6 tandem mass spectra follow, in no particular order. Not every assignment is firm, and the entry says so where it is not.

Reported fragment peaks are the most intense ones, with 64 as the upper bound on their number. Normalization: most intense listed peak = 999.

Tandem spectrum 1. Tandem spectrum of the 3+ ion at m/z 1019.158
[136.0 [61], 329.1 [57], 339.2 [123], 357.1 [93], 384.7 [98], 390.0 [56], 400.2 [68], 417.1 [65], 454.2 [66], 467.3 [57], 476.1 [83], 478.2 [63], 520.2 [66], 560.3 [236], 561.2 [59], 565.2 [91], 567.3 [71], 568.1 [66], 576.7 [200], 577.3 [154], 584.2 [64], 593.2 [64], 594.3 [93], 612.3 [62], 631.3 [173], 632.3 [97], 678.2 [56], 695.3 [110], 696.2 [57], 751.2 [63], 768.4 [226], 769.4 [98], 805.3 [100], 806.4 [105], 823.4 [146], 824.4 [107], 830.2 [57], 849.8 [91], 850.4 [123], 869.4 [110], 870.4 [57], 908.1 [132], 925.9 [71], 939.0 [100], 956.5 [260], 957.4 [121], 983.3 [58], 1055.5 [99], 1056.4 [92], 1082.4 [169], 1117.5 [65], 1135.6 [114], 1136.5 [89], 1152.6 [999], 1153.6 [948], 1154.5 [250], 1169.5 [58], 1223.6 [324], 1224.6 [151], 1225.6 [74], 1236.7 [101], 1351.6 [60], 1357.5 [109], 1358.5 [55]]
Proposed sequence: PGDSPIQQC(cam)VSTSPSYQAPVSTHAGINTR
ID confidence: 0.99
Formula: C128H203N39O46S; Theoretical neutral mass: 3054.4465 Da; Intensity explained: 62%; Source protein: Carboxysome assembly protein CcmM (Tery_3849, Q10XY3); Residues whose order the peaks leave open: P1-S4, T12-S13, P14-Y16, G25-I26, N27-R29
Peak labels:
[136.0 [61] Imm-Y, 329.1 [57] a(4)+, 339.2 [123] ?, 357.1 [93] b(4)+, 384.7 [98] y(7)++, 390.0 [56] y(3)+, 400.2 [68] ?, 417.1 [65] ?, 454.2 [66] b(5)+, 467.3 [57] ?, 476.1 [83] ?, 478.2 [63] ?, 520.2 [66] ?, 560.3 [236] y(5)+, 561.2 [59] y(5)+ M+1, 565.2 [91] ?, 567.3 [71] b(6)+, 568.1 [66] ?, 576.7 [200] y(11)++, 577.3 [154] ?, 584.2 [64] ?, 593.2 [64] ?, 594.3 [93] ?, 612.3 [62] y(12)++, 631.3 [173] y(6)+, 632.3 [97] ?, 678.2 [56] b(7)-NH3+, 695.3 [110] b(7)+, 696.2 [57] b(7)+ M+1, 751.2 [63] ?, 768.4 [226] y(7)+, 769.4 [98] y(7)+ M+1, 805.3 [100] b(8)-H2O+, 806.4 [105] b(8)-NH3+, 823.4 [146] b(8)+, 824.4 [107] ?, 830.2 [57] ?, 849.8 [91] ?, 850.4 [123] y(16)++, 869.4 [110] y(8)+, 870.4 [57] y(8)+ M+1, 908.1 [132] b(17)-H2O++, 925.9 [71] ?, 939.0 [100] ?, 956.5 [260] y(9)+, 957.4 [121] y(9)+ M+1, 983.3 [58] b(9)+, 1055.5 [99] y(10)+, 1056.4 [92] ?, 1082.4 [169] b(10)+, 1117.5 [65] y(21)++, 1135.6 [114] y(11)-NH3+ or b(22)-H2O++, 1136.5 [89] ?, 1152.6 [999] y(11)+, 1153.6 [948] ?, 1154.5 [250] ?, 1169.5 [58] b(11)+, 1223.6 [324] y(12)+, 1224.6 [151] y(12)+ M+1, 1225.6 [74] ?, 1236.7 [101] ?, 1351.6 [60] y(13)+, 1357.5 [109] b(13)+, 1358.5 [55] b(13)+ M+1]

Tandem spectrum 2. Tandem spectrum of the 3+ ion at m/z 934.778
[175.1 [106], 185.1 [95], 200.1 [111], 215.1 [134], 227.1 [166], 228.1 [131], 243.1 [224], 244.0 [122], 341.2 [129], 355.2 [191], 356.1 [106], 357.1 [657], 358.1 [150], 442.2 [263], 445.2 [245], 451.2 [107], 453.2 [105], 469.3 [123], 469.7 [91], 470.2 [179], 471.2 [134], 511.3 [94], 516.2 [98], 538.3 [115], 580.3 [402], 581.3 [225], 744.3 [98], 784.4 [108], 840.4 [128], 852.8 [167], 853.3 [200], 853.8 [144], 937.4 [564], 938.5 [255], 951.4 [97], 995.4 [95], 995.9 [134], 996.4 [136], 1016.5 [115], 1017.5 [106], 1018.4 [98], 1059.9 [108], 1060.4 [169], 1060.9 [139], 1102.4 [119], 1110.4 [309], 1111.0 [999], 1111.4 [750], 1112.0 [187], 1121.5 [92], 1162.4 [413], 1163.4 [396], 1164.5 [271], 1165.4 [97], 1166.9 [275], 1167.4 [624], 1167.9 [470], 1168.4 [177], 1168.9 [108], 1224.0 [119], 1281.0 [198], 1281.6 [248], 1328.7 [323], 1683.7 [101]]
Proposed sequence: unassigned

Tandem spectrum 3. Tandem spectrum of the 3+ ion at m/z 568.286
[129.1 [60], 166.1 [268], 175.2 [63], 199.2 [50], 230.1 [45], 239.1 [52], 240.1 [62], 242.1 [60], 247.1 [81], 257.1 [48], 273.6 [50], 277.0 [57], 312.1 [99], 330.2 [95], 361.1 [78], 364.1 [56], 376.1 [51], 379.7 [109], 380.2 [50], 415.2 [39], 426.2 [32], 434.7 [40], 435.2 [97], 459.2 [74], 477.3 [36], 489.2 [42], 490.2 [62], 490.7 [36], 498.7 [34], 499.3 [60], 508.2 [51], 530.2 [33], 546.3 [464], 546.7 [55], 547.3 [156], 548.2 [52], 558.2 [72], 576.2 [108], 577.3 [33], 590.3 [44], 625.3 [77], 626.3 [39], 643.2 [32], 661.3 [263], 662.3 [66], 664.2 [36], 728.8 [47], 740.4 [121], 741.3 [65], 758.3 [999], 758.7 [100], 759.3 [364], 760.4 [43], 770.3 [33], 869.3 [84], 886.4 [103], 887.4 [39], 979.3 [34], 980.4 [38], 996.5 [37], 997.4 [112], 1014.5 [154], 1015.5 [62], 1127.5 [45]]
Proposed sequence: VM(ox)ESLIQQPN(deam)GKGER
ID confidence: 0.95
Formula: C70H119N21O26S; Theoretical neutral mass: 1701.8356 Da; Intensity explained: 55%; Source protein: Carboxysome assembly protein CcmM (Tery_3849, Q10XY3); Residues whose order the peaks leave open: V1-M2, S4-L5, G13-E14
Peak labels:
[129.1 [60] ?, 166.1 [268] ?, 175.2 [63] y(1)+, 199.2 [50] ?, 230.1 [45] ?, 239.1 [52] ?, 240.1 [62] ?, 242.1 [60] ?, 247.1 [81] b(2)+, 257.1 [48] ?, 273.6 [50] y(5)++, 277.0 [57] ?, 312.1 [99] ?, 330.2 [95] ?, 361.1 [78] y(3)+, 364.1 [56] ?, 376.1 [51] b(3)+, 379.7 [109] y(7)++, 380.2 [50] ?, 415.2 [39] ?, 426.2 [32] ?, 434.7 [40] ?, 435.2 [97] ?, 459.2 [74] ?, 477.3 [36] ?, 489.2 [42] y(4)+, 490.2 [62] ?, 490.7 [36] ?, 498.7 [34] ?, 499.3 [60] ?, 508.2 [51] ?, 530.2 [33] ?, 546.3 [464] y(5)+, 546.7 [55] ?, 547.3 [156] ?, 548.2 [52] ?, 558.2 [72] b(5)-H2O+, 576.2 [108] b(5)+, 577.3 [33] b(5)+ M+1, 590.3 [44] ?, 625.3 [77] ?, 626.3 [39] ?, 643.2 [32] ?, 661.3 [263] y(6)+, 662.3 [66] y(6)+ M+1, 664.2 [36] y(12)++, 728.8 [47] y(13)++, 740.4 [121] y(7)-H2O+, 741.3 [65] ?, 758.3 [999] y(7)+, 758.7 [100] ?, 759.3 [364] ?, 760.4 [43] ?, 770.3 [33] ?, 869.3 [84] y(8)-NH3+, 886.4 [103] y(8)+, 887.4 [39] y(8)+ M+1, 979.3 [34] ?, 980.4 [38] ?, 996.5 [37] y(9)-H2O+, 997.4 [112] y(9)-NH3+, 1014.5 [154] y(9)+, 1015.5 [62] y(9)+ M+1, 1127.5 [45] y(10)+]

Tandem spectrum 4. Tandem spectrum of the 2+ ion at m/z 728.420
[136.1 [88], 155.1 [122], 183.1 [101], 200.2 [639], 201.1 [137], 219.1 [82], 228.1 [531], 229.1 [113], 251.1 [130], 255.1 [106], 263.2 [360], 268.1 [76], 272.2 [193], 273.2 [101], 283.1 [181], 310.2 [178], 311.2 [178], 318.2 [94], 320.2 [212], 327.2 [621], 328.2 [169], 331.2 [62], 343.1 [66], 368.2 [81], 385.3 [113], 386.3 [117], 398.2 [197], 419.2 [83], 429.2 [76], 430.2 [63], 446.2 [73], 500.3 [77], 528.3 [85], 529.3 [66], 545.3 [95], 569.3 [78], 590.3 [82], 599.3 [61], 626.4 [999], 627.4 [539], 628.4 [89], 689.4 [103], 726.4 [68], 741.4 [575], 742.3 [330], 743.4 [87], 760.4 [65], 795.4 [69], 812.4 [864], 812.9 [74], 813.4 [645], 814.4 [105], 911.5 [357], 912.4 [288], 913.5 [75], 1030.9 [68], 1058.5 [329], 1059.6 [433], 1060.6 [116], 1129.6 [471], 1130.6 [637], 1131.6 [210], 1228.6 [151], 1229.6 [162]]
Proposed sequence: NLVAFVAN(deam)GAILPR
ID confidence: 0.98
Formula: C67H110N18O18; Theoretical neutral mass: 1454.8245 Da; Intensity explained: 55%; Source protein: Uncharacterized protein (Tery_5011, Q10V01); Residues whose order the peaks leave open: N1-L2, A10-I11, P13-R14
Peak labels:
[136.1 [88] ?, 155.1 [122] ?, 183.1 [101] ?, 200.2 [639] a(2)+, 201.1 [137] ?, 219.1 [82] ?, 228.1 [531] b(2)+, 229.1 [113] ?, 251.1 [130] ?, 255.1 [106] y(2)-NH3+, 263.2 [360] ?, 268.1 [76] ?, 272.2 [193] y(2)+, 273.2 [101] ?, 283.1 [181] ?, 310.2 [178] b(3)-NH3+, 311.2 [178] ?, 318.2 [94] ?, 320.2 [212] ?, 327.2 [621] b(3)+, 328.2 [169] ?, 331.2 [62] ?, 343.1 [66] ?, 368.2 [81] y(3)-NH3+, 385.3 [113] y(3)+, 386.3 [117] ?, 398.2 [197] b(4)+, 419.2 [83] ?, 429.2 [76] ?, 430.2 [63] ?, 446.2 [73] ?, 500.3 [77] ?, 528.3 [85] b(5)-NH3+, 529.3 [66] ?, 545.3 [95] b(5)+, 569.3 [78] y(5)+, 590.3 [82] ?, 599.3 [61] ?, 626.4 [999] y(6)+, 627.4 [539] y(6)+ M+1, 628.4 [89] ?, 689.4 [103] ?, 726.4 [68] ?, 741.4 [575] y(7)+, 742.3 [330] y(7)+ M+1, 743.4 [87] ?, 760.4 [65] ?, 795.4 [69] y(8)-NH3+, 812.4 [864] y(8)+, 812.9 [74] ?, 813.4 [645] ?, 814.4 [105] ?, 911.5 [357] y(9)+, 912.4 [288] ?, 913.5 [75] ?, 1030.9 [68] ?, 1058.5 [329] y(10)+, 1059.6 [433] ?, 1060.6 [116] ?, 1129.6 [471] y(11)+, 1130.6 [637] ?, 1131.6 [210] ?, 1228.6 [151] y(12)+, 1229.6 [162] ?]

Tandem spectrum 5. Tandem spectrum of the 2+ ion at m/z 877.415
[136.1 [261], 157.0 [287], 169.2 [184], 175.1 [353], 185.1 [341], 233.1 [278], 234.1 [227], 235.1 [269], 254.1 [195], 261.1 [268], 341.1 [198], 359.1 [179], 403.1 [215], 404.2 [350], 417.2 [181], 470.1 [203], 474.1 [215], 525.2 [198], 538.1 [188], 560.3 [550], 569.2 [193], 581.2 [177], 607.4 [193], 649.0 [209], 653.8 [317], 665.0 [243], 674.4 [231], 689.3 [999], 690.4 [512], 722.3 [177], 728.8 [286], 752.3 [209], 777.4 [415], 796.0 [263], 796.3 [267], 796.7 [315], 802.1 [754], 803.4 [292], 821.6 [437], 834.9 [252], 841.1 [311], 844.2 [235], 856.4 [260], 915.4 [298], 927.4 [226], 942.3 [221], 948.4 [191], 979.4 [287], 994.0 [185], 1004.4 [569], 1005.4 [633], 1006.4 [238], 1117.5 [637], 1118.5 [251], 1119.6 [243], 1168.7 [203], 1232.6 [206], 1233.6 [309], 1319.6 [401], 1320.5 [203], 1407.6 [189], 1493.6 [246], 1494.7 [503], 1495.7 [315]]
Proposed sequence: YPSSSDLESVQ(deam)GSLQR
ID confidence: 0.95
Formula: C73H116N20O30; Theoretical neutral mass: 1752.8166 Da; Intensity explained: 35%; Source protein: Phycobilisome protein (Tery_0983, Q117G1); Residues whose order the peaks leave open: E8-V10, G12-Q15
Peak labels:
[136.1 [261] ?, 157.0 [287] y(1)-H2O+, 169.2 [184] ?, 175.1 [353] y(1)+, 185.1 [341] ?, 233.1 [278] a(2)+, 234.1 [227] ?, 235.1 [269] ?, 254.1 [195] ?, 261.1 [268] b(2)+, 341.1 [198] ?, 359.1 [179] ?, 403.1 [215] ?, 404.2 [350] ?, 417.2 [181] b(4)-H2O+, 470.1 [203] ?, 474.1 [215] ?, 525.2 [198] ?, 538.1 [188] ?, 560.3 [550] y(5)+, 569.2 [193] ?, 581.2 [177] ?, 607.4 [193] ?, 649.0 [209] ?, 653.8 [317] ?, 665.0 [243] ?, 674.4 [231] ?, 689.3 [999] y(6)+, 690.4 [512] y(6)+ M+1, 722.3 [177] a(7)+, 728.8 [286] ?, 752.3 [209] ?, 777.4 [415] ?, 796.0 [263] ?, 796.3 [267] y(15)++, 796.7 [315] ?, 802.1 [754] ?, 803.4 [292] ?, 821.6 [437] ?, 834.9 [252] ?, 841.1 [311] ?, 844.2 [235] ?, 856.4 [260] ?, 915.4 [298] ?, 927.4 [226] ?, 942.3 [221] ?, 948.4 [191] b(9)-H2O+, 979.4 [287] ?, 994.0 [185] ?, 1004.4 [569] y(9)+, 1005.4 [633] ?, 1006.4 [238] ?, 1117.5 [637] y(10)+, 1118.5 [251] y(10)+ M+1, 1119.6 [243] ?, 1168.7 [203] ?, 1232.6 [206] y(11)+, 1233.6 [309] b(12)-H2O+, 1319.6 [401] y(12)+, 1320.5 [203] ?, 1407.6 [189] ?, 1493.6 [246] y(14)+, 1494.7 [503] ?, 1495.7 [315] ?]

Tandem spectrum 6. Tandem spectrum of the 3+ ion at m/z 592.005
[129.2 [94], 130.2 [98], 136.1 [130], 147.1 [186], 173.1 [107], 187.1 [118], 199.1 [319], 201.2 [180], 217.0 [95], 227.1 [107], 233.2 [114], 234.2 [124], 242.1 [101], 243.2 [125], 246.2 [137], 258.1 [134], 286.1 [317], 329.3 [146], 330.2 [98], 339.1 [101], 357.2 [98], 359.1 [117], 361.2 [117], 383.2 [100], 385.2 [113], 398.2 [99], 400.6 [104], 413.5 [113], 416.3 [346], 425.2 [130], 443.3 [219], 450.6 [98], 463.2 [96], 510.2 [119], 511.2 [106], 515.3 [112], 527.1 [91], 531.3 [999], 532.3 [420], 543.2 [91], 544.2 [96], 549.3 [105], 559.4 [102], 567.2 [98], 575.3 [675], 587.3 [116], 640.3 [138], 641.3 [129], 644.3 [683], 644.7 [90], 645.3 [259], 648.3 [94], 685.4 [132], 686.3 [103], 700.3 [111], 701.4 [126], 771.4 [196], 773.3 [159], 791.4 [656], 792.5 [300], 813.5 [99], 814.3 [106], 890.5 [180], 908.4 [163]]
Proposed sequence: LISELEAGAVFIN(deam)GLVK
ID confidence: 0.99
Formula: C82H136N18O25; Theoretical neutral mass: 1772.9924 Da; Intensity explained: 49%; Source protein: Aldehyde dehydrogenase (Tery_1926, Q113Z3); Residues whose order the peaks leave open: S3-E4, L5-E6, A7-G8
Peak labels:
[129.2 [94] ?, 130.2 [98] ?, 136.1 [130] ?, 147.1 [186] y(1)+, 173.1 [107] ?, 187.1 [118] ?, 199.1 [319] a(2)+, 201.2 [180] ?, 217.0 [95] ?, 227.1 [107] b(2)+, 233.2 [114] ?, 234.2 [124] ?, 242.1 [101] ?, 243.2 [125] ?, 246.2 [137] y(2)+, 258.1 [134] ?, 286.1 [317] a(3)+, 329.3 [146] ?, 330.2 [98] ?, 339.1 [101] ?, 357.2 [98] ?, 359.1 [117] y(3)+, 361.2 [117] ?, 383.2 [100] ?, 385.2 [113] ?, 398.2 [99] b(8)-H2O++ or y(4)-H2O+, 400.6 [104] ?, 413.5 [113] ?, 416.3 [346] y(4)+, 425.2 [130] b(4)-H2O+, 443.3 [219] b(4)+, 450.6 [98] ?, 463.2 [96] ?, 510.2 [119] ?, 511.2 [106] ?, 515.3 [112] ?, 527.1 [91] ?, 531.3 [999] y(5)+, 532.3 [420] y(5)+ M+1, 543.2 [91] ?, 544.2 [96] ?, 549.3 [105] ?, 559.4 [102] ?, 567.2 [98] ?, 575.3 [675] ?, 587.3 [116] ?, 640.3 [138] ?, 641.3 [129] ?, 644.3 [683] y(6)+, 644.7 [90] ?, 645.3 [259] ?, 648.3 [94] ?, 685.4 [132] b(6)+, 686.3 [103] ?, 700.3 [111] ?, 701.4 [126] ?, 771.4 [196] ?, 773.3 [159] ?, 791.4 [656] y(7)+, 792.5 [300] y(7)+ M+1, 813.5 [99] b(8)+, 814.3 [106] b(16)++, 890.5 [180] y(8)+, 908.4 [163] ?]

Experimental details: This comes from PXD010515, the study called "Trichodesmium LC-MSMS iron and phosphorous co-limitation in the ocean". The sample was prepared from Trichodesmium erythraeum IMS101. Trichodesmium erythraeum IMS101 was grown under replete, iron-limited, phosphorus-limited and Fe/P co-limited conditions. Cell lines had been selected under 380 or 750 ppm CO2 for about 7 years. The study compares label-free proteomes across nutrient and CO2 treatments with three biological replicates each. Recorded for this sample: strain: IMS101. Peptides were produced with trypsin as the protease. Instrument = Orbitrap Fusion. Fragment m/z values are accurate only to about 0.5.